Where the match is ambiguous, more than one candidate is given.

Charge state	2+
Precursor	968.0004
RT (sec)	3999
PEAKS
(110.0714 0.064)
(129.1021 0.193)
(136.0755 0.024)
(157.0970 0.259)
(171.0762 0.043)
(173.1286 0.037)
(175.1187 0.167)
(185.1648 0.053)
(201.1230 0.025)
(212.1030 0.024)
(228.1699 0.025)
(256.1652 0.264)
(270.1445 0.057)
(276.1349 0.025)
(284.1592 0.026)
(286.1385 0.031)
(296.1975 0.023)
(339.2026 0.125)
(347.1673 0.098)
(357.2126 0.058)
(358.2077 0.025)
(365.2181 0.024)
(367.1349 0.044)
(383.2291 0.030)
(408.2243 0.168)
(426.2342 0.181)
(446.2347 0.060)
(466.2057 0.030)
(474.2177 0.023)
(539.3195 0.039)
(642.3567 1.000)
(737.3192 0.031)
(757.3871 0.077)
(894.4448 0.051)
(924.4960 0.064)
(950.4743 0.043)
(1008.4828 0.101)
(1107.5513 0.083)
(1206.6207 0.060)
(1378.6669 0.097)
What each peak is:
imm(H): 110.0714
a1: 129.1021
b1: 157.0970
VT-28 internal: 173.1286
y1: 175.1187
VT internal: 201.1230
a2: 228.1699
b2: 256.1652
IGD internal: 286.1385
PVV internal: 296.1975
b3-18: 339.2026
y3: 347.1673
b3: 357.2126
NHD internal: 367.1349
b4-18: 426.2342
y4: 446.2347
VNHD internal: 466.2057
b5-18: 539.3195
y6: 642.3567
y7: 757.3871
y8: 894.4448
y9: 1008.4828
y10: 1107.5513
y11: 1206.6207
y13: 1378.6669
Proposed peptides:
* [Carbamyl]-LVTSIGDVVNHDPVVGDR (prob. 99%)
Monoisotopic mass: 1933.9858 Da
Mass error: +0.3 ppm
Share of listed intensity explained: 83%
Cleavages seen: 13 of 17
Species: Homo sapiens
Measured neutral mass: 1933.986 Da

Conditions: Species sampled: Homo sapiens. Sample details: clinical group: histologically normal; time: adult; material: CD4+ T cells; extract: basic reversed-phase peptide fractionation; method: basic reversed-phase fractionation, LTQ Orbitrap Velos; fraction: 12. Proteolytic enzyme: trypsin. The fragments were produced by HCD.